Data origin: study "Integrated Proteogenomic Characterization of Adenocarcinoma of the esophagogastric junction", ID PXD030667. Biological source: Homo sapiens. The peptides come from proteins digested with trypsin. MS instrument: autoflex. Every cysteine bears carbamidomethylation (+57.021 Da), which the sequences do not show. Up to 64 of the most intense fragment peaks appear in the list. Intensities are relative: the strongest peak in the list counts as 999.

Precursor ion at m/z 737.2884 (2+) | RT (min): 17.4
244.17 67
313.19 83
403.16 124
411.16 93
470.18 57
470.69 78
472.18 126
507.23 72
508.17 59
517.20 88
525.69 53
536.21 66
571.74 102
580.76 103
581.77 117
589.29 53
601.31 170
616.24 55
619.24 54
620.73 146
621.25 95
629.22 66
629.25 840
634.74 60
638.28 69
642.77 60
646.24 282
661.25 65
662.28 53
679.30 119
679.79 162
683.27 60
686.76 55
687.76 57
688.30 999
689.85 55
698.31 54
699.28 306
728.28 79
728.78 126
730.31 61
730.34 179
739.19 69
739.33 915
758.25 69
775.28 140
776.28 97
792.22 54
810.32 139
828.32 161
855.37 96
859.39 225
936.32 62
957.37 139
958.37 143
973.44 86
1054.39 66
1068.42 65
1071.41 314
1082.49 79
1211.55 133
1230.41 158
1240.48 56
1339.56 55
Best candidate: TDWNEECKS(+79.97)PK
Confidence: 99%
Molecular formula: C58H89N16O25PS
Theoretical neutral mass: 1472.5643 Da
Explained intensity: 61%
Backbone bonds with an ion: 8 of 10
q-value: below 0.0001
Taxon: Homo sapiens
Neutral mass: 1472.562 Da
Peak labels:
244.17 67 y2
313.19 83 y3-H3PO4
403.16 124 b3
411.16 93 y3
470.18 57 y7-H2O²⁺
470.69 78 ?
472.18 126 ?
507.23 72 ?
508.17 59 ?
517.20 88 b4
525.69 53 ?
536.21 66 y8²⁺
571.74 102 ?
580.76 103 ?
581.77 117 ?
589.29 53 ?
601.31 170 y5-H3PO4
616.24 55 ?
619.24 54 ?
620.73 146 y9-NH3²⁺
621.25 95 ?
629.22 66 b5-NH3
629.25 840 y9²⁺
634.74 60 ?
638.28 69 ?
642.77 60 ?
646.24 282 b5
661.25 65 ?
662.28 53 ?
679.30 119 ?
679.79 162 ?
683.27 60 ?
686.76 55 y10²⁺
687.76 57 ?
688.30 999 precursor-H3PO4²⁺
689.85 55 ?
698.31 54 ?
699.28 306 y5
728.28 79 precursor-H2O²⁺
728.78 126 precursor-NH3²⁺
730.31 61 ?
730.34 179 y6-H3PO4
739.19 69 ?
739.33 915 ?
758.25 69 b6-NH3
775.28 140 b6
776.28 97 ?
792.22 54 ?
810.32 139 y6-H2O
828.32 161 y6
855.37 96 ?
859.39 225 y7-H3PO4
936.32 62 ?
957.37 139 y7
958.37 143 y7+i
973.44 86 y8-H3PO4
1054.39 66 y8-NH3
1068.42 65 ?
1071.41 314 y8
1082.49 79 ?
1211.55 133 ?
1230.41 158 b9
1240.48 56 y9-NH3
1339.56 55 ?